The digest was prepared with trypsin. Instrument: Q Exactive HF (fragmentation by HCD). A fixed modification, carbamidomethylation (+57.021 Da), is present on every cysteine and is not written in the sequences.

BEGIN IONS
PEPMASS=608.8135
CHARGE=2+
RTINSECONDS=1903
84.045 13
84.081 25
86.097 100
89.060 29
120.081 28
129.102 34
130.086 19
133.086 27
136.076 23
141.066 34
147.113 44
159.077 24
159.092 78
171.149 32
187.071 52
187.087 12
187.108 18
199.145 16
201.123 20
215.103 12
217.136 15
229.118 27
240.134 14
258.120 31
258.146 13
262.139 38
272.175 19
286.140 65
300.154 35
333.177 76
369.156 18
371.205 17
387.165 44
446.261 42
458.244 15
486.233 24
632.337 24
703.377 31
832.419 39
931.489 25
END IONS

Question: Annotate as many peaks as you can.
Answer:
147.113 y1
262.139 y2
333.177 y3
446.261 y4
632.337 y5
703.377 y6
832.419 y7
931.489 y8
187.071 b2
286.140 b3
129.102 y1-H2O
130.086 y1-NH3
159.077 a2
258.146 a3
171.149 internal VV-CO
187.108 internal DV-CO
199.145 internal VV
201.123 internal VE-CO
215.103 internal DV
229.118 internal VE
300.154 internal VEA
369.156 internal EAW-H2O
371.205 internal AWI
387.165 internal EAW
486.233 internal VEAW
84.045 imm E-H2O
84.081 imm K-NH3
86.097 imm L/I
159.092 imm W

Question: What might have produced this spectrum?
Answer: ADVVEAWIADK (99%)

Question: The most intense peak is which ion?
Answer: The ion imm L/I gives the peak at m/z 86.097; it corresponds to the immonium ion of leucine or isoleucine.